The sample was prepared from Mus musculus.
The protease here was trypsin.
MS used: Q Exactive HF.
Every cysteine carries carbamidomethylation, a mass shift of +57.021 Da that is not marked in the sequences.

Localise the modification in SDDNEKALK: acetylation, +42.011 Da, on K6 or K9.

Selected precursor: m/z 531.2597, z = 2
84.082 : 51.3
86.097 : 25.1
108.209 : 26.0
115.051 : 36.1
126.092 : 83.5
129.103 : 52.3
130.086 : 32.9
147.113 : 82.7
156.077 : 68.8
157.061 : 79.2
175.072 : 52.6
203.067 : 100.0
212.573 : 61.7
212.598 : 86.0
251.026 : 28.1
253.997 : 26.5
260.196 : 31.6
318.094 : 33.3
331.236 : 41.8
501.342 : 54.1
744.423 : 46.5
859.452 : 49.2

SDDNEK[+42.0106]ALK, with K6 as the site. Take y1 at 147.113, y2 at 260.196 and y3 at 331.236: this evidence fits K6 and not K9.

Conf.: high
Peak labels:
84.082 → imm K-NH3
86.097 → imm L/I
126.092 → imm K(ac)-NH3
129.103 → y1-H2O
130.086 → y1-NH3
147.113 → y1
175.072 → a2
203.067 → b2
260.196 → y2
318.094 → b3
331.236 → y3
501.342 → y4
744.423 → y6
859.452 → y7